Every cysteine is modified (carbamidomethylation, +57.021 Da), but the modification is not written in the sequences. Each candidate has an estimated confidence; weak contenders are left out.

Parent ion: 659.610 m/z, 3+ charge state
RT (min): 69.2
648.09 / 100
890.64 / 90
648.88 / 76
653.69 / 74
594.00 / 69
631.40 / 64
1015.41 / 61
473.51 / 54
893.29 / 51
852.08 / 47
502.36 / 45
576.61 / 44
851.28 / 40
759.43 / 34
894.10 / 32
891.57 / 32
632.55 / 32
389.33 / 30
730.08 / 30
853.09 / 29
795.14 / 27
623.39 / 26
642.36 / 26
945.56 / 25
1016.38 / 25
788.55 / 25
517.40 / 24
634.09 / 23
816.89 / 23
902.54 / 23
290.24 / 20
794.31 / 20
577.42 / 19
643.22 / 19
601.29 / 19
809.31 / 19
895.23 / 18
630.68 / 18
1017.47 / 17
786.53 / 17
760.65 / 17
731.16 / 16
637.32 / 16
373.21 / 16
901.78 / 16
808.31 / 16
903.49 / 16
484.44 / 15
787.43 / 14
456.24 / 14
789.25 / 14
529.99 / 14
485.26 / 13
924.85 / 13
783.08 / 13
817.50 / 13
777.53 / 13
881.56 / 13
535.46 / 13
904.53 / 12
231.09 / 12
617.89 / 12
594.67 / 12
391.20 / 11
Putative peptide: QFDCCDAIWQELVDR plus a sodium ion in place of a proton (+21.982 Da), site not determined
Confidence: 0.90
Taxon: Trypanosoma brucei
Observed mass: 1975.808 Da
Peak identities:
- y2, 290.24
- y3, 389.33
- y4, 502.36
- y5, 631.40
- y6, 759.43
- y7, 945.56
- y7(2+), 473.51
- y8(2+), 529.99
- y10(2+), 634.09
- y13(2+), 851.28
- y14(2+), 924.85
- b3, 391.20
- b12(2+), 795.14
- b3-H2O, 373.21
- p-H2O(3+), 653.69
- y5 iso1, 632.55

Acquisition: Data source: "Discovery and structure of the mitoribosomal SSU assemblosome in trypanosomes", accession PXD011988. The sample was sourced from Trypanosoma brucei brucei TREU927. Conditions of this sample: strain: TREU927; material: affinity-purified mitoribosomal small subunit assembly intermediate. Peptides were produced with trypsin as the protease. Measurements were performed with LTQ Orbitrap Elite as the instrument. The fragment scans are low resolution (about ±0.5 m/z).